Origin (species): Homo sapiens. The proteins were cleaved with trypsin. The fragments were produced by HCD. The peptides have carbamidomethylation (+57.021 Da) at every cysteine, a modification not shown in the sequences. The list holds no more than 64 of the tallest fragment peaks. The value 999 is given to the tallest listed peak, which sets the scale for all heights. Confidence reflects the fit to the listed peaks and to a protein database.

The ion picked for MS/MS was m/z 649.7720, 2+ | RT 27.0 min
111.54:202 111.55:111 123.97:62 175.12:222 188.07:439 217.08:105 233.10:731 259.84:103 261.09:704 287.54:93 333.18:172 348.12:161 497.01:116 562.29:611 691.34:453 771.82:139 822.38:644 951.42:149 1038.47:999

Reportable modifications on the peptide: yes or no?
The answer is no.

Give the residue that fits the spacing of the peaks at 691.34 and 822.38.
A difference of 131.04 is observed; it matches methionine (M), residue mass 131.04.

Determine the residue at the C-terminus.
Arginine, symbol R.

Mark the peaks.
175.12: y1 +R
333.18: y3 +SA
562.29: y5 +TQ
691.34: y6 +E
822.38: y7 +M
951.42: y8 +E
1038.47: y9 +S
261.09: b2 +ME
348.12: b3 +S
233.10: a2
217.08: internal-ES

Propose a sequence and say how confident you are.
MESEMETQSAR, high, 99%

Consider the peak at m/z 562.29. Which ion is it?
The ion y5 accounts for m/z 562.29: the last 5 residues (TQSAR), charge 1+.

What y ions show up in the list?
y1, y3, y5, y6, y7, y8 and y9.

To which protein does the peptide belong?
RNA-binding protein PNO1 (PNO1, Q9NRX1), residues 1 to 11.